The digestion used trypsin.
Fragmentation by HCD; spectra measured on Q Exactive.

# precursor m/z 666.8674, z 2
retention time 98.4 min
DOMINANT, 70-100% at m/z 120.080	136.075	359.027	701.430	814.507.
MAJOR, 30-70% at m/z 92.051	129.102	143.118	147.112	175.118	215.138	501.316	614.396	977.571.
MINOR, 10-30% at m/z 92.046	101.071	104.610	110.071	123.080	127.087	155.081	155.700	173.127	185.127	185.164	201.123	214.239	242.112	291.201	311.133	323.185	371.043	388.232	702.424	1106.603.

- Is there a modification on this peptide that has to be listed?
  No reportable modification.

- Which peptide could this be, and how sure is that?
  GPSNYLSLLVNR (confidence 0.99)

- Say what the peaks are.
  127.09 is a(2); 136.08 is imm. Y; 155.08 is b(2); 175.12 is y(1); 242.11 is b(3); 388.23 is y(3); 501.32 is y(4); 614.40 is y(5); 701.43 is y(6); 814.51 is y(7); 977.57 is y(8)

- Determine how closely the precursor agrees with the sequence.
  Calculated m/z: 666.8672; error: +0.4 ppm.

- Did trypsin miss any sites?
  Count: 0.